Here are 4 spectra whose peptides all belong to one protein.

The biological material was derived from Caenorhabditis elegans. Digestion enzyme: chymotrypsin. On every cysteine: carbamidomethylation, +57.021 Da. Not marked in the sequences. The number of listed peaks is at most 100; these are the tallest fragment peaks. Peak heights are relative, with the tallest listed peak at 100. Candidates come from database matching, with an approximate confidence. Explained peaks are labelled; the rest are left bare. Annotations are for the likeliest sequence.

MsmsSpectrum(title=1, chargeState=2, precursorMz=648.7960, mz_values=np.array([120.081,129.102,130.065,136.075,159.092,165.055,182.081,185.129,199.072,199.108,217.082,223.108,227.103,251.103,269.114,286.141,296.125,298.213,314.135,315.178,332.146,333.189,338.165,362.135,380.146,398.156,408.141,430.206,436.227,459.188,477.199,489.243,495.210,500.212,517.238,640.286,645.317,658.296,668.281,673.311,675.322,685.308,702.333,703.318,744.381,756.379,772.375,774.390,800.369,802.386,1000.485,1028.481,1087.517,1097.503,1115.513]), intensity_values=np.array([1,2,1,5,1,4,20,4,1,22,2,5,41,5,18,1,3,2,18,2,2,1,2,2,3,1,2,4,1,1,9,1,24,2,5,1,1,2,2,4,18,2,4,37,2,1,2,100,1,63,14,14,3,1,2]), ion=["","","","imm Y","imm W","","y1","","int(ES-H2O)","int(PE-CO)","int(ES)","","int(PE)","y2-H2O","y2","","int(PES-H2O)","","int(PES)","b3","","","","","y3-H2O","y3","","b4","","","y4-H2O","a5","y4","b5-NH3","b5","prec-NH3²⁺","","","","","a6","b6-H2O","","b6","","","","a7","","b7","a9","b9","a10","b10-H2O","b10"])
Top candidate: SARDSWVPESY (secure, 99%)

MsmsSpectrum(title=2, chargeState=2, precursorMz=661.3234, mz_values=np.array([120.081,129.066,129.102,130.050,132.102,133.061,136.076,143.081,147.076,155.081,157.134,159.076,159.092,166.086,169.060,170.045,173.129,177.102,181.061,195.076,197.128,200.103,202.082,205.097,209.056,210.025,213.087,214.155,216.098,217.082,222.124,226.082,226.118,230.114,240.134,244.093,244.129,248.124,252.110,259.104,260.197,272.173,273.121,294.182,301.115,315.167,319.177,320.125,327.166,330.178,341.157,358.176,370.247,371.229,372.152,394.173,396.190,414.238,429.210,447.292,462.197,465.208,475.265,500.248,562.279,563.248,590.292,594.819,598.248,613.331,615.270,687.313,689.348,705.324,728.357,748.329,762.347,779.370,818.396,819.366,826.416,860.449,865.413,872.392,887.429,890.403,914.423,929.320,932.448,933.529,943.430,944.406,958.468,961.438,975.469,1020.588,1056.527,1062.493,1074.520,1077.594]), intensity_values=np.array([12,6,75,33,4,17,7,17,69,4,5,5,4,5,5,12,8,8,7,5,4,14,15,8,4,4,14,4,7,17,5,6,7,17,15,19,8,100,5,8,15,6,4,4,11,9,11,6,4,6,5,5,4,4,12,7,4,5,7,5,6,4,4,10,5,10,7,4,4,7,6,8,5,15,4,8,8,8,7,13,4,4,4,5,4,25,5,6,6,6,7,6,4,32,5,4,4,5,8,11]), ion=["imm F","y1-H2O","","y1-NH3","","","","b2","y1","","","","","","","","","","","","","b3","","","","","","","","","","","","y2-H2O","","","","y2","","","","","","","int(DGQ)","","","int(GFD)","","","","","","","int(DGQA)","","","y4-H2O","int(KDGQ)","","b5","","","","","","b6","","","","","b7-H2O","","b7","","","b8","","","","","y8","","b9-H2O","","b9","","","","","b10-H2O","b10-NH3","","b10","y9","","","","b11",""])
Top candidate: AAGFDKDGQAITQ (secure, 99%)

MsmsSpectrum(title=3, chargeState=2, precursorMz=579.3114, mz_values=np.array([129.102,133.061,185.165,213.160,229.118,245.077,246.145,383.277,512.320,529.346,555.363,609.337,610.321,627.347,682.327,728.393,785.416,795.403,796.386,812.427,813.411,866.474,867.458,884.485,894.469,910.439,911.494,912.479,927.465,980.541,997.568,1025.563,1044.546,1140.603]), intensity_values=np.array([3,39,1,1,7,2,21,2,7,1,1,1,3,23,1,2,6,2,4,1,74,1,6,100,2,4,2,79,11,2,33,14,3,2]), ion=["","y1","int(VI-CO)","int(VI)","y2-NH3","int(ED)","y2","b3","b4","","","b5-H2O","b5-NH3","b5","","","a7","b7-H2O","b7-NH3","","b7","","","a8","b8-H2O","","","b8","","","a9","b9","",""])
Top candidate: RLLEDEGVIN (secure, 99%)

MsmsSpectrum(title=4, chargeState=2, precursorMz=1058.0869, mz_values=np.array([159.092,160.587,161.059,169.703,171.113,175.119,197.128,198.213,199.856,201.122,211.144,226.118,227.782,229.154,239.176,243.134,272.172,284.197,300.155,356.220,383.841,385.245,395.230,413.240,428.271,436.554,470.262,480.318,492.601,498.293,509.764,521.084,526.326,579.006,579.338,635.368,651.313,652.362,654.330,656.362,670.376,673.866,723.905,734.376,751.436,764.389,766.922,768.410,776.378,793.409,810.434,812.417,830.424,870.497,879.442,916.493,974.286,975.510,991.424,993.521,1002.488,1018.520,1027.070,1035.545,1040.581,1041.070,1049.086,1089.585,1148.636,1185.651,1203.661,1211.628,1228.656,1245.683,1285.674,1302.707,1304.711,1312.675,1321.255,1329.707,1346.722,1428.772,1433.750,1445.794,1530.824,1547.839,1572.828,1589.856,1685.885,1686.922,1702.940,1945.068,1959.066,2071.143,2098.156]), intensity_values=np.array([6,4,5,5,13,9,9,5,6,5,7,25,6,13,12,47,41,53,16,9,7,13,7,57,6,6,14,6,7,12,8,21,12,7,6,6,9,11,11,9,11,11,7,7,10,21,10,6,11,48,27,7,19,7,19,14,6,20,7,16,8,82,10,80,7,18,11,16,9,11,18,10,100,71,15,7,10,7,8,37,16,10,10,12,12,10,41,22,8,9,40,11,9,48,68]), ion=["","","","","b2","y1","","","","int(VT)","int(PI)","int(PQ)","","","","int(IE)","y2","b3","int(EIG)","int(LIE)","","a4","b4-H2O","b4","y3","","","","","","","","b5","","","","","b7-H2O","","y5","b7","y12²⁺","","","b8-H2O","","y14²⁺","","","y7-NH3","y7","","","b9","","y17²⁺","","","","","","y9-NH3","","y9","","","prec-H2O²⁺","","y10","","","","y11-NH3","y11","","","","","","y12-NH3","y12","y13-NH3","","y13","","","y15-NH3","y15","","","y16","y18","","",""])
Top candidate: GLIEIGSVTPIPQPGNNRPR (secure, 99%)

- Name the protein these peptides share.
  Dihydroorotate dehydrogenase (quinone), mitochondrial (dhod-1, O01815).

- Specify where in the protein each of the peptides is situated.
  AAGFDKDGQAITQ (106-118), GLIEIGSVTPIPQPGNNRPR (126-145), RLLEDEGVIN (148-157), SARDSWVPESY (175-185).

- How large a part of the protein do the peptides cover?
  A total of 54 of 411 residues (13%).